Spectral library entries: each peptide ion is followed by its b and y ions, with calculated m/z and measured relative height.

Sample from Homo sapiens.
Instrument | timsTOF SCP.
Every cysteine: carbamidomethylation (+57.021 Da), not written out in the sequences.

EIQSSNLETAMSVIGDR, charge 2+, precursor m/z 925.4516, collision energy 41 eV
347.167 76 y3
371.193 66 b3
458.225 52 b4
460.251 100 y4
545.257 50 b5
559.320 44 y5
646.352 59 y6
659.299 62 b6
772.384 64 b7
777.392 54 y7
848.429 62 y8
901.426 85 b8
949.477 9 y9
1002.474 26 b9
1078.520 57 y10
1392.679 27 y13

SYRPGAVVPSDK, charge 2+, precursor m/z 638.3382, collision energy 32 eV
262.140 21 y2
349.172 39 y3
407.204 15 b3
446.225 90 y4
504.257 32 b4
545.293 8 y5
561.278 23 b5
632.315 19 b6
644.361 18 y6
715.398 13 y7
731.383 23 b7
830.452 100 b8
869.473 26 y9
1014.537 21 b10
1025.574 18 y10
1129.564 22 b11

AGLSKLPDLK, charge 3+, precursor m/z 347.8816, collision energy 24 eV
260.197 60 y2
375.224 57 y3
400.747 54 y7²⁺
472.277 77 y4
585.361 100 y5
713.456 42 y6
800.488 27 y7

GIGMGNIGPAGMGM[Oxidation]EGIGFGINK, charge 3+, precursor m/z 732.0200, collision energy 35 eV
261.156 80 y2
359.175 69 b4
374.240 35 y3
416.196 23 b5
431.261 39 y4
530.239 18 b6
541.271 47 y10²⁺
569.782 53 y11²⁺
578.330 32 y5
635.351 67 y6
643.323 49 b7
663.813 89 y13²⁺
700.345 52 b8
747.858 66 y15²⁺
748.435 81 y7
776.368 64 y16²⁺
805.457 78 y8
832.910 100 y17²⁺
868.435 30 b10
918.443 47 y19²⁺
925.456 28 b11
934.499 52 y9
1012.474 60 y21²⁺
1056.496 30 b12
1081.535 22 y10
1113.518 50 b13
1138.556 11 y11
1260.553 13 b14
1326.618 28 y13

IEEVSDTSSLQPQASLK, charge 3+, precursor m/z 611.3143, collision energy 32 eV
347.229 100 y3
386.222 65 y7²⁺
418.266 60 y4
471.245 40 b4
546.325 60 y5
643.377 76 y6
673.304 68 b6
771.436 46 y7
774.352 37 b7
859.926 55 y16²⁺
884.520 56 y8
1189.558 46 b11

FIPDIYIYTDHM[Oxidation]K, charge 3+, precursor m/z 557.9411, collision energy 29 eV
431.207 84 y3
586.324 68 b5
600.292 73 y9²⁺
647.282 54 y5
706.332 95 y11²⁺
810.345 100 y6
923.429 62 y7
1314.604 45 y10